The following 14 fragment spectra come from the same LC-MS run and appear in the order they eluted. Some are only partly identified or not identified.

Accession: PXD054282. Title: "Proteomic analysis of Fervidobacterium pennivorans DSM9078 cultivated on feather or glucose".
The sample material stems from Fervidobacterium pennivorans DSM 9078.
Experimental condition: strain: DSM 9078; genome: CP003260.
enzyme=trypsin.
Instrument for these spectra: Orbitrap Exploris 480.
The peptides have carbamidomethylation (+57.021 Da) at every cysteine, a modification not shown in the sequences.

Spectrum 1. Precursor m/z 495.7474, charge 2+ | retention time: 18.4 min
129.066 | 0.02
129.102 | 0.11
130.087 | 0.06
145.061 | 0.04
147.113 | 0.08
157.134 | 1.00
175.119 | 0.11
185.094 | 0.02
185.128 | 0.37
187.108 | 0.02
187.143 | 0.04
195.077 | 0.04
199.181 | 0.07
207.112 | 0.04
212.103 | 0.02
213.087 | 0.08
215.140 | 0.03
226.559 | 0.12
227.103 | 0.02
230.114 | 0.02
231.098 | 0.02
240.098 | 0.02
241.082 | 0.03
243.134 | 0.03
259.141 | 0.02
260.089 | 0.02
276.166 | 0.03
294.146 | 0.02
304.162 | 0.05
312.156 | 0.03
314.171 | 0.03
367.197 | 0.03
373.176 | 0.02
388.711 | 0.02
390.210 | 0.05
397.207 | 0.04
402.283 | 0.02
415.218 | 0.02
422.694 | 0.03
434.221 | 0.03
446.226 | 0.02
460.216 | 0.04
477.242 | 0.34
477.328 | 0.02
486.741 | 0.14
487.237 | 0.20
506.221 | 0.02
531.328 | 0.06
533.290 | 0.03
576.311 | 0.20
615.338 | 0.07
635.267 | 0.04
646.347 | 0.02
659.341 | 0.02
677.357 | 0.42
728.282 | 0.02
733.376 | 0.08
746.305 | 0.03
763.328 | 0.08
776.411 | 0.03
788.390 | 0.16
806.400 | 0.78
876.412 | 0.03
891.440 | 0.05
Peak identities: y1 at 147.113 | y3 at 402.283 | y4 at 531.328 | y5 at 646.347 | y6 at 733.376 | y6^2+ at 367.197 | b7^2+ at 422.694 | y1-18 at 129.102 | y1-17 at 130.087 | b2-18 at 240.098 | b2-17 at 241.082 | b6-17 at 728.282 | a2 at 230.114 | prec-18^2+ at 486.741 | prec-17^2+ at 487.237
Proposed sequence: QESDERVK (0.80)
Measured neutral mass: 989.480 Da

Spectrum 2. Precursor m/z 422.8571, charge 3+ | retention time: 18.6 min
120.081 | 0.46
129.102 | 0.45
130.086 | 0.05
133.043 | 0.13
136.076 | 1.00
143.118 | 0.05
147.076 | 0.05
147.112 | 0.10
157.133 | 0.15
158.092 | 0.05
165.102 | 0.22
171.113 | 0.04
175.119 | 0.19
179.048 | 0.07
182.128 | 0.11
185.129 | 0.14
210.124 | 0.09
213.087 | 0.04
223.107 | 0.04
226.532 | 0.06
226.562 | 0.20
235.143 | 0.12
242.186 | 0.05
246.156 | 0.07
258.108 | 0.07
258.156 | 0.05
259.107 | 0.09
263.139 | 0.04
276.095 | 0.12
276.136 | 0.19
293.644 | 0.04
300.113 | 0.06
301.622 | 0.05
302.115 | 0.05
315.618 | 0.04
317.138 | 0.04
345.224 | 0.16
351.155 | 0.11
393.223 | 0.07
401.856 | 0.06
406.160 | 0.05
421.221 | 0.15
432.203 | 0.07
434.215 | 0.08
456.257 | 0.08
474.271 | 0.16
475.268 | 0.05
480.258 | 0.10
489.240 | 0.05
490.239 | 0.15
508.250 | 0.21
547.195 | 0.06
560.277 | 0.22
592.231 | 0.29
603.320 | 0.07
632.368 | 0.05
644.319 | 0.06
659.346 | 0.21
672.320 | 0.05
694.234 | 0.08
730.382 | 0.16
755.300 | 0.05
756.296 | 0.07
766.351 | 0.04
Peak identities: y1 at 175.119 | y2 at 246.156 | y3 at 345.224 | y4 at 474.271 | b4 at 547.195 | b5 at 694.234 | y1-17 at 158.092 | y4-18 at 456.257 | immonium C(cam) at 133.043
Proposed sequence: DDRCM(ox)VEVAR (0.90)
Precursor mass error: +0.2 ppm
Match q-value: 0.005
Measured neutral mass: 1265.549 Da
Order not shown by the fragments: D1-C4

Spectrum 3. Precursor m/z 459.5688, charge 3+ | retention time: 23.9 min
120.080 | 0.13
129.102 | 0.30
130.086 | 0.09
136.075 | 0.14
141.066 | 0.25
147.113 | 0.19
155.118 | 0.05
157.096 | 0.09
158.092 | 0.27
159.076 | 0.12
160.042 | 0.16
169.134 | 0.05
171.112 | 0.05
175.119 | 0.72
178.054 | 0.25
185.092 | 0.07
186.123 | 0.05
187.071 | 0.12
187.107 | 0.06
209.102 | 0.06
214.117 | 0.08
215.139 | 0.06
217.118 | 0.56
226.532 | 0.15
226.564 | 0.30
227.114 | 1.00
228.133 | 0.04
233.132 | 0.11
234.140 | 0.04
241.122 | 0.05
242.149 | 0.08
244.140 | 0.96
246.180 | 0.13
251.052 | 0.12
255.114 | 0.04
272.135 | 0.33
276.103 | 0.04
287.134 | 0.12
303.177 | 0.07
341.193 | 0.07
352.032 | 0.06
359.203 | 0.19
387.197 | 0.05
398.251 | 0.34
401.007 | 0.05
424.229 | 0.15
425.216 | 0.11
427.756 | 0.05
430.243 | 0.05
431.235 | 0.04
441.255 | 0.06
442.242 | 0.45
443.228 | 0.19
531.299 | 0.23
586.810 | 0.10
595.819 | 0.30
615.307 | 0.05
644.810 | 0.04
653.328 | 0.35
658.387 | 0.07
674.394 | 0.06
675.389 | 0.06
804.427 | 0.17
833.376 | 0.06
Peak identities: y1 at 175.119 | y3 at 303.177 | y4 at 431.235 | y7 at 804.427 | y9^2+ at 531.299 | y10^2+ at 595.819 | y11^2+ at 653.328 | b2 at 187.071 | b5^2+ at 287.134 | b7 at 833.376 | y1-17 at 158.092 | y10-18^2+ at 586.810 | y11-17^2+ at 644.810 | a2 at 159.076 | internal-ETR at 387.197 | immonium Y at 136.075
Proposed sequence: ADETRPYLQGAR (0.99)
Precursor mass error: +0.1 ppm
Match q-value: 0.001
Measured neutral mass: 1375.685 Da
Order not shown by the fragments: T4-R5, P6-Y7, G10-A11

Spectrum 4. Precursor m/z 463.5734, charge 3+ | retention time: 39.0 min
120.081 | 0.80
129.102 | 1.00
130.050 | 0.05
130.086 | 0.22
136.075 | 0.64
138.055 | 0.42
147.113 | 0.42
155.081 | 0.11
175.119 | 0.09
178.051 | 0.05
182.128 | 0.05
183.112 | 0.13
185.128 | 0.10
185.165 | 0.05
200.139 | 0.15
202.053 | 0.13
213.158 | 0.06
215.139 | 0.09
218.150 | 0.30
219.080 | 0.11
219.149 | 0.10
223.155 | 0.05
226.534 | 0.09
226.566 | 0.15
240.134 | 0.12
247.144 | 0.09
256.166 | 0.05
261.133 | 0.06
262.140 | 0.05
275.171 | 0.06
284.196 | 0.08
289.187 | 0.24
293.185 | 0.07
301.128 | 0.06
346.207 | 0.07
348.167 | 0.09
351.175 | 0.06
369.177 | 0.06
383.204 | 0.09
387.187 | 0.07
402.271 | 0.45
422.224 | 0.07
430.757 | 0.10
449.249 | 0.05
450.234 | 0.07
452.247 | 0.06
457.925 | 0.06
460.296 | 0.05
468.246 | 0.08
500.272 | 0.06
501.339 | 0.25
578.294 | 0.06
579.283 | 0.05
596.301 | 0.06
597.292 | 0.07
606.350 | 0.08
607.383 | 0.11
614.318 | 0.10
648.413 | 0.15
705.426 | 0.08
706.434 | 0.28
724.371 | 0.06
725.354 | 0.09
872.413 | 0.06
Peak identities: y3 at 383.204 | b4 at 500.272 | b7^2+ at 422.224 | y7-17 at 872.413 | a2 at 215.139 | immonium Y at 136.075
Proposed sequence: LEKEIETYHNL (0.35) or VDELTERAEQAK (0.15)
Measured neutral mass: 1387.698 Da

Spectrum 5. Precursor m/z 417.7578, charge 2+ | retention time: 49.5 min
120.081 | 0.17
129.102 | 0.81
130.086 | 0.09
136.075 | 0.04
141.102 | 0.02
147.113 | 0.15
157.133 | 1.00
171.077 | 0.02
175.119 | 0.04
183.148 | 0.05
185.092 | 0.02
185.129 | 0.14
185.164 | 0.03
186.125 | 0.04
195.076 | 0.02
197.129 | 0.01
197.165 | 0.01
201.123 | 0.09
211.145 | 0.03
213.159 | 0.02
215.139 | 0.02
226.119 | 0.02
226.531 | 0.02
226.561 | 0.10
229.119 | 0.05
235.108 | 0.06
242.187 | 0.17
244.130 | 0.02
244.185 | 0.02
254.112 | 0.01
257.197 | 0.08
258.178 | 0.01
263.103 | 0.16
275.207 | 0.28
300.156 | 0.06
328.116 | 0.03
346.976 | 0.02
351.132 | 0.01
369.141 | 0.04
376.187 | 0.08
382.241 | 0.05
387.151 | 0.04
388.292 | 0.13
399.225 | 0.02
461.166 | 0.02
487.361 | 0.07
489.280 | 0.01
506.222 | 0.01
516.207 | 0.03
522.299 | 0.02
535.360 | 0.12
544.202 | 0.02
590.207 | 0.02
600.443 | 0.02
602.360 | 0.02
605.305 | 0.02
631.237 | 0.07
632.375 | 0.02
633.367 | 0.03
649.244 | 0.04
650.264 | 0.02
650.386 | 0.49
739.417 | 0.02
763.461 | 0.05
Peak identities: y1 at 147.113 | y2 at 275.207 | y3 at 388.292 | y4 at 535.360 | y5 at 650.386 | y6^2+ at 382.241 | b2 at 185.129 | b3 at 300.156 | y1-18 at 129.102 | y1-17 at 130.086 | y2-18 at 257.197 | y2-17 at 258.178 | y5-18 at 632.375 | a2 at 157.133 | internal-ID-28 at 201.123 | internal-ID at 229.119 | internal-DF-28 at 235.108 | internal-LK at 242.187 | internal-DF at 263.103 | internal-IDF at 376.187 | immonium F at 120.081
Proposed sequence: AIDFLKK (0.80) or ALDFIKK (0.15)
Measured neutral mass: 833.501 Da

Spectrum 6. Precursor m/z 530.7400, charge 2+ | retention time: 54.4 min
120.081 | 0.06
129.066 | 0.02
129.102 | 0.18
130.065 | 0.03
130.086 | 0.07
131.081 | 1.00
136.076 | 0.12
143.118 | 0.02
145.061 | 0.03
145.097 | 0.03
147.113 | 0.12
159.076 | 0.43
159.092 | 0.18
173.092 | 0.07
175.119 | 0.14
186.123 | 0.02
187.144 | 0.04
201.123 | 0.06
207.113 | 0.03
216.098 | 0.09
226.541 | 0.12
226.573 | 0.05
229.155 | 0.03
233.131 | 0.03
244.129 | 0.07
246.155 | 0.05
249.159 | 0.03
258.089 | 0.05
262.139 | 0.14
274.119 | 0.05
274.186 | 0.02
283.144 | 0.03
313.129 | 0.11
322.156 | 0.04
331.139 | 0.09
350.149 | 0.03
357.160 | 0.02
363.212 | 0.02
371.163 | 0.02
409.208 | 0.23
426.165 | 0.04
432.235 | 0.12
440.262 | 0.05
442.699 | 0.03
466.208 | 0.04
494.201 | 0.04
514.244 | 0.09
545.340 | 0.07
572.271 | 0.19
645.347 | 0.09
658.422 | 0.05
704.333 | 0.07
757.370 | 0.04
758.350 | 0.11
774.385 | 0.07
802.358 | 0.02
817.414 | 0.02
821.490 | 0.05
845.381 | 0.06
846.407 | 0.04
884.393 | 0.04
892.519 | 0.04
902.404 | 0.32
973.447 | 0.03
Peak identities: y1 at 147.113 | y2 at 262.139 | y3 at 409.208 | y4 at 572.271 | y5 at 758.350 | y6 at 845.381 | y7 at 902.404 | y8 at 973.447 | b2 at 159.076 | b3 at 216.098 | y1-18 at 129.102 | y1-17 at 130.086 | y2-18 at 244.129 | y5-17^2+ at 371.163 | y7-18 at 884.393 | y7-18^2+ at 442.699 | a2 at 131.081 | internal-AG at 129.066 | internal-GS at 145.061 | internal-SW at 274.119 | internal-GSW-18 at 313.129 | internal-WY-28 at 322.156 | internal-GSW at 331.139 | internal-WY at 350.149 | internal-YFD at 426.165 | internal-GSWY at 494.201 | immonium F at 120.081 | immonium Y at 136.076 | immonium W at 159.092
Proposed sequence: SAGSWYFDK (0.99)
Precursor mass error: -0.7 ppm
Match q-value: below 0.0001
Measured neutral mass: 1059.465 Da
Order not shown by the fragments: none

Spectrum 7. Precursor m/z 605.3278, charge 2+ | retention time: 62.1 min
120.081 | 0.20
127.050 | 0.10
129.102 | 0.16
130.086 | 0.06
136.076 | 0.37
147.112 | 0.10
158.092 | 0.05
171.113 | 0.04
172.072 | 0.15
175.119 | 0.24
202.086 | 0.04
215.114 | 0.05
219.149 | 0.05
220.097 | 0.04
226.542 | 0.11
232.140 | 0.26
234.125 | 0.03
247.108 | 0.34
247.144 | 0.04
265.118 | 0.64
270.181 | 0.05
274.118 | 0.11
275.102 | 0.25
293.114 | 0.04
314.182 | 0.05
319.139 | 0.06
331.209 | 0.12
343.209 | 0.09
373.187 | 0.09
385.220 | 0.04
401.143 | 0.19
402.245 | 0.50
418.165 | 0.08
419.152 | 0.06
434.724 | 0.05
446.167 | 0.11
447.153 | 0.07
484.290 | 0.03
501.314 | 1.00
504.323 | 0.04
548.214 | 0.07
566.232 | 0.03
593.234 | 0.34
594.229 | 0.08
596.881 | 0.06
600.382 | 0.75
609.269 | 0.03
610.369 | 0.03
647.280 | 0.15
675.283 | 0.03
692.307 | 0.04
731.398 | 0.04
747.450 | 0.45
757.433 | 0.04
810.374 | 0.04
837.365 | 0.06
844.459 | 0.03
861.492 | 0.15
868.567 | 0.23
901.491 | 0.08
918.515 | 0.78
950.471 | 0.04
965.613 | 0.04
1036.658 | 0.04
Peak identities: y1 at 147.112 | y6 at 731.398 | y7^2+ at 434.724 | b7 at 837.365 | b8 at 950.471 | y1-18 at 129.102 | y1-17 at 130.086
Proposed sequence: LDLHDQDIIK (0.60)
Measured neutral mass: 1208.641 Da

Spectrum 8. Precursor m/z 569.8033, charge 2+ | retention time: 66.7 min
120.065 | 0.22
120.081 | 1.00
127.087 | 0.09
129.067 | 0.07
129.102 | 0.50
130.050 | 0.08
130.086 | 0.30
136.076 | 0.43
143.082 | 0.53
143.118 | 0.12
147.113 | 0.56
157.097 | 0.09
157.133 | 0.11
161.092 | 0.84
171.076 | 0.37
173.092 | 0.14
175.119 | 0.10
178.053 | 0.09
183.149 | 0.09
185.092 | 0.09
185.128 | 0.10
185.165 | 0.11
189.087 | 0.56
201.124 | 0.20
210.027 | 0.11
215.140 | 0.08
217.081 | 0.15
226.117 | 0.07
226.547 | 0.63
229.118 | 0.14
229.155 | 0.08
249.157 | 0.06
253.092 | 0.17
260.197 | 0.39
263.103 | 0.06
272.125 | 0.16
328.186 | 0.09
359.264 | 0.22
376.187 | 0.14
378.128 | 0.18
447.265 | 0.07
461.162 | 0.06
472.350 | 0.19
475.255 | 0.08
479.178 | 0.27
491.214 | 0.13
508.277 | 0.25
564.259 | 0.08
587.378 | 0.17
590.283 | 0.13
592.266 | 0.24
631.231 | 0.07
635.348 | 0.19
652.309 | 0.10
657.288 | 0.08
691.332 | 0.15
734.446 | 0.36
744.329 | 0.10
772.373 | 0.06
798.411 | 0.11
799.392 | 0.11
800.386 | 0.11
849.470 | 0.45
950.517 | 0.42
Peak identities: y1 at 147.113 | y2 at 260.197 | y3 at 359.264 | y4 at 472.350 | y5 at 587.378 | y6 at 734.446 | y7 at 849.470 | y8 at 950.517 | b2 at 189.087 | y1-18 at 129.102 | y1-17 at 130.086 | b2-18 at 171.076 | b3-18 at 272.125 | a2 at 161.092 | internal-DI-28 at 201.124 | internal-TD at 217.081 | internal-DI at 229.118 | internal-DF at 263.103 | internal-DIV at 328.186 | internal-FDI at 376.187 | internal-DFD at 378.128 | internal-FDIV at 475.255 | internal-TDFD at 479.178 | internal-DFDI at 491.214 | immonium F at 120.081
Proposed sequence: STTDFDIVIK (0.99)
Precursor mass error: +0.3 ppm
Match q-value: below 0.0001
Measured neutral mass: 1137.592 Da
Order not shown by the fragments: S1-T2

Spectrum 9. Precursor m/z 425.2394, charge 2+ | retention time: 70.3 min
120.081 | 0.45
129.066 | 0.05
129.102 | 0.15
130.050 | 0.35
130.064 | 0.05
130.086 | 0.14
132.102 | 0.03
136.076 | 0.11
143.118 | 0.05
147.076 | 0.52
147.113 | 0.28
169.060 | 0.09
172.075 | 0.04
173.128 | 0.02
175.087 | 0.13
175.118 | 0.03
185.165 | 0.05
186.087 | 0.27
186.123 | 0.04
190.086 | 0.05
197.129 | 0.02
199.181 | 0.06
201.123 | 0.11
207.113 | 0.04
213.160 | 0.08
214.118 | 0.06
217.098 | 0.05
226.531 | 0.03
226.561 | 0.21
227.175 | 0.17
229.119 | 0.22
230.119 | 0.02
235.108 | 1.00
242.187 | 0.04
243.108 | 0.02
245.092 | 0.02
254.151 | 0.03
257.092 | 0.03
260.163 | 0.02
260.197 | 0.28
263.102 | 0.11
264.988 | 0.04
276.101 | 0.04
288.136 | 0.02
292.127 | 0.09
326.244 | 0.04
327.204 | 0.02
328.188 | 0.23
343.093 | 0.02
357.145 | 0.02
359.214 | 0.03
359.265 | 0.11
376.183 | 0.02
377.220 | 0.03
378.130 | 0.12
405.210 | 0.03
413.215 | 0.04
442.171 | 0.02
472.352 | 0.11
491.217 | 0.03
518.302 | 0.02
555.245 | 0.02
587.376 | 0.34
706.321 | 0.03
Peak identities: y1 at 147.113 | y2 at 260.197 | y3 at 359.265 | y4 at 472.352 | y5 at 587.376 | b2 at 263.102 | b3 at 378.130 | b4 at 491.217 | y1-18 at 129.102 | y1-17 at 130.086 | y2-18 at 242.187 | y6-17^2+ at 359.214 | b2-18 at 245.092 | a2 at 235.108 | internal-IV-28 at 185.165 | internal-DI-28 at 201.123 | internal-IV at 213.160 | internal-DI at 229.119 | internal-IVI at 326.244 | internal-DIV at 328.188 | immonium F at 120.081
Proposed sequence: DFDIVIK (0.95)
Precursor mass error: -0.1 ppm
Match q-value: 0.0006
Measured neutral mass: 848.464 Da
Order not shown by the fragments: D1-F2

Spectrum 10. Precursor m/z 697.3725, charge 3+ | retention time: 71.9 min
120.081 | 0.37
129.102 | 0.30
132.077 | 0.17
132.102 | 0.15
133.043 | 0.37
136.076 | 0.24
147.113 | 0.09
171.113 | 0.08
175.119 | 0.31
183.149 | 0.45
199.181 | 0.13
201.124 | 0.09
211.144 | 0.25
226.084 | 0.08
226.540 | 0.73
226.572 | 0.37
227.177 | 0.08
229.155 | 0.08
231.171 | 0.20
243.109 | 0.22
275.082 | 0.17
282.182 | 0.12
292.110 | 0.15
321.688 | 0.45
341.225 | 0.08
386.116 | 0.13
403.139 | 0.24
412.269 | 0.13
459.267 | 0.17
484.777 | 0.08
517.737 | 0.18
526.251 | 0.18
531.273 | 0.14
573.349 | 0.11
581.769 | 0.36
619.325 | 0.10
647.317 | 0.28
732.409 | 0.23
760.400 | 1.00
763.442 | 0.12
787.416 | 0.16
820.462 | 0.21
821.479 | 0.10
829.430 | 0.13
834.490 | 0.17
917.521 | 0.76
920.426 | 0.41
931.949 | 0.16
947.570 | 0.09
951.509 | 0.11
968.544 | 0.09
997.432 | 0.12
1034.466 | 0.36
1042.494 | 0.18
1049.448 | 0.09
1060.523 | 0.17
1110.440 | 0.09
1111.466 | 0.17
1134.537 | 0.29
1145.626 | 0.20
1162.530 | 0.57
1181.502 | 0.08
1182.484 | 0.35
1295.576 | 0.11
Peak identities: y1 at 175.119 | y7 at 763.442 | y8 at 820.462 | y9 at 917.521 | y9^2+ at 459.267 | b3 at 341.225 | b4 at 412.269 | b7 at 787.416 | b10 at 1060.523 | b10-18 at 1042.494 | immonium Y at 136.076
Proposed sequence: RALAPYDGESIPGGYAIALR (0.90)
Precursor mass error: +0.0 ppm
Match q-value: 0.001
Measured neutral mass: 2089.096 Da
Order not shown by the fragments: R1-L3, P5-D7, G8-S10, G14-L19

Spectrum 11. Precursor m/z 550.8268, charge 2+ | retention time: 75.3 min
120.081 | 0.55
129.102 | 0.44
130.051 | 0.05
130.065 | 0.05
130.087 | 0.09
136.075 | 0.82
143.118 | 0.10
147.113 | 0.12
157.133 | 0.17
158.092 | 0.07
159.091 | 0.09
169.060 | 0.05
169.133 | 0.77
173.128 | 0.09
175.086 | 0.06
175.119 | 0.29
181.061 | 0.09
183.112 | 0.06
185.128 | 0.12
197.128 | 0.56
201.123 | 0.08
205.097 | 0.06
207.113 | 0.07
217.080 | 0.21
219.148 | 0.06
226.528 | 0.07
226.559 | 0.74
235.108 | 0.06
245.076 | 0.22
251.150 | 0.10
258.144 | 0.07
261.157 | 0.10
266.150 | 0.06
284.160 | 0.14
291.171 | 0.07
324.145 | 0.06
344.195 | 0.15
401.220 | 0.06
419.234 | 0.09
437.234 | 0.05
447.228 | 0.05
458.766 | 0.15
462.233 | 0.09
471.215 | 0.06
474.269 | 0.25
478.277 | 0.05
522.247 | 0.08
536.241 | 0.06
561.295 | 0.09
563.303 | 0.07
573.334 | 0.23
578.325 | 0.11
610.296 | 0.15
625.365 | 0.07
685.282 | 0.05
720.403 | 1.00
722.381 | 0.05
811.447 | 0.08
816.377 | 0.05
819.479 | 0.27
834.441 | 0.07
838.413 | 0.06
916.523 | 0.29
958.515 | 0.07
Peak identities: y1 at 175.119 | y4 at 474.269 | y5 at 573.334 | y6 at 720.403 | y7 at 819.479 | y8 at 916.523 | y8^2+ at 458.766 | b2 at 185.128 | y1-17 at 158.092 | a2 at 157.133 | internal-PVF at 344.195 | immonium F at 120.081
Proposed sequence: IAPVFVALDR (0.99)
Precursor mass error: +0.1 ppm
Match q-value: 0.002
Measured neutral mass: 1099.639 Da
Order not shown by the fragments: I1-A2, A7-D9

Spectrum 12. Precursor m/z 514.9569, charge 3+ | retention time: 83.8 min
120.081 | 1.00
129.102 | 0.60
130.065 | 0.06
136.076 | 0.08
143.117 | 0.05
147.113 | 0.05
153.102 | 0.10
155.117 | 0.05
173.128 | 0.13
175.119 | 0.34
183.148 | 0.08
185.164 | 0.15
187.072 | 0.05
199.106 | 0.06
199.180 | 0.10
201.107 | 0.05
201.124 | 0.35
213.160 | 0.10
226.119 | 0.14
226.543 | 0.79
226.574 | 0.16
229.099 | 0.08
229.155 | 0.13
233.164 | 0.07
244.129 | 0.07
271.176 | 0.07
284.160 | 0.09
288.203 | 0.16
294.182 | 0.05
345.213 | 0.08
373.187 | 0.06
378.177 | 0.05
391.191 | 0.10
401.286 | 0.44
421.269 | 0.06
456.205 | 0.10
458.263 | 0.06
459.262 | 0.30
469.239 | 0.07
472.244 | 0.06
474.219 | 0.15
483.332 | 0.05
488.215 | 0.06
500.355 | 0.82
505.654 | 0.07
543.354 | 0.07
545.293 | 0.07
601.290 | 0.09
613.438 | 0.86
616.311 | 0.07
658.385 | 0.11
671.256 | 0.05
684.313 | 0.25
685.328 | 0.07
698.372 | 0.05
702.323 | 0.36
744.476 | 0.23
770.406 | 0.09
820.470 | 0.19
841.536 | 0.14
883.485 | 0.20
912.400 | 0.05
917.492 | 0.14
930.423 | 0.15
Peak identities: y1 at 175.119 | y2 at 288.203 | y3 at 401.286 | y4 at 500.355 | y5 at 613.438 | y6 at 744.476 | y7 at 841.536 | y7^2+ at 421.269 | b4 at 472.244 | b6 at 702.323 | b8 at 930.423 | y2-17 at 271.176 | y4-17 at 483.332 | b6-18 at 684.313 | b7-18^2+ at 391.191 | a2 at 201.124 | internal-LV-28 at 185.164 | internal-TP at 199.106 | internal-PM-28 at 201.107 | internal-LV at 213.160 | internal-PM at 229.099 | internal-KD at 244.129 | internal-KDET at 474.219
Proposed sequence: DIKDETPMLVILR (0.99)
Precursor mass error: +0.1 ppm
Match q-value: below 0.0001
Measured neutral mass: 1541.849 Da
Order not shown by the fragments: D1-D4, E5-T6

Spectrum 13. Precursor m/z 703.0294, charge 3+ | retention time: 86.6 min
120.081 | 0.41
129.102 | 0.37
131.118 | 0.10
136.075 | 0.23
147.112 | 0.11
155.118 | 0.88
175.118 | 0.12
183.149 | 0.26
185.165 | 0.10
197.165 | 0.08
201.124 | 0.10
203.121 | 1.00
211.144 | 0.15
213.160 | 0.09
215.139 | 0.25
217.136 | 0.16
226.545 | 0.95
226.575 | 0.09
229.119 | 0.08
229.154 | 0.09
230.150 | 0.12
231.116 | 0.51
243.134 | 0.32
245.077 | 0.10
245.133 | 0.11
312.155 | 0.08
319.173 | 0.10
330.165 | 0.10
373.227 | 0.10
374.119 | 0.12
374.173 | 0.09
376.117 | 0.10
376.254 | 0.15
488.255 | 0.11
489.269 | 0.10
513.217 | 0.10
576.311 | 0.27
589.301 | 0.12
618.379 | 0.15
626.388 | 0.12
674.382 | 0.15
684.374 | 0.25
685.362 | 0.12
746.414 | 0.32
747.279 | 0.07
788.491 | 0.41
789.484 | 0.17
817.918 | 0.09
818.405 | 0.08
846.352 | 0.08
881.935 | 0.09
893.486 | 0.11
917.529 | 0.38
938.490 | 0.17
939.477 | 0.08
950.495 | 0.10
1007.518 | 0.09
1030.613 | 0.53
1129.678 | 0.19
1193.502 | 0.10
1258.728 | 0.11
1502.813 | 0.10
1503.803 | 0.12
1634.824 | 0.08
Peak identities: y1 at 147.112 | y3 at 376.254 | y5 at 618.379 | y7 at 788.491 | y8 at 917.529 | y9 at 1030.613 | y10 at 1129.678 | y11 at 1258.728 | y13 at 1502.813 | y15^2+ at 881.935 | y16^2+ at 938.490 | b2 at 231.116 | y1-18 at 129.102 | a2 at 203.121 | internal-DEE at 374.119 | internal-MLE at 374.173 | internal-EMD at 376.117
Proposed sequence: VMLEMDEEVLEGIEITKK isolated at M+1 (0.99)
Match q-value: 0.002
Measured neutral mass: 2106.066 Da (M+1 peak)
Order not shown by the fragments: V1-M2, E4-M5, D6-E7, G12-I13, E14-I15, T16-K17

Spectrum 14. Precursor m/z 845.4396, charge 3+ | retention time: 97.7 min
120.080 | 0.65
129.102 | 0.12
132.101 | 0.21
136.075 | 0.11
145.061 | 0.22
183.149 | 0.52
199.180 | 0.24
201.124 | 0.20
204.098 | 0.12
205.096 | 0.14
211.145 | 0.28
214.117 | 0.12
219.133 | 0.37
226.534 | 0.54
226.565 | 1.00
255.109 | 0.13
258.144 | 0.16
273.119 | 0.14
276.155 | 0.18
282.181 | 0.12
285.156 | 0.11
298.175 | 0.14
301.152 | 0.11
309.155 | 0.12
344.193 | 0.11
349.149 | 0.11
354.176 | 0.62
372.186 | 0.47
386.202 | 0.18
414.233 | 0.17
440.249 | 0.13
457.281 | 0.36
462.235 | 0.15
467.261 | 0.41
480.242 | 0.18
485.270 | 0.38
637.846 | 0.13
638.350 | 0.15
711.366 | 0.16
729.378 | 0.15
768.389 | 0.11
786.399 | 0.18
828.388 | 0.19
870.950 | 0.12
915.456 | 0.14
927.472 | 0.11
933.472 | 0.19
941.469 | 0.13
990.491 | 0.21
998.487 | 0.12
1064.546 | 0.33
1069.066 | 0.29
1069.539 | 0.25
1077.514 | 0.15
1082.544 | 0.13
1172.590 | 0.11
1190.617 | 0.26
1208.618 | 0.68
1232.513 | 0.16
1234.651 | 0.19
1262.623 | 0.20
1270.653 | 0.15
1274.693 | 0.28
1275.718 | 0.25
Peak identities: y7 at 828.388 | y8 at 941.469 | y16^2+ at 933.472 | y1-18 at 129.102 | y3-17 at 301.152 | y4-17 at 372.186 | y8-18^2+ at 462.235 | b18-18^2+ at 1064.546 | a2 at 199.180 | immonium F at 120.080 | immonium Y at 136.075
Proposed sequence: LIDDIVKNLPEDEVIFEYANGK (0.60)
Measured neutral mass: 2533.297 Da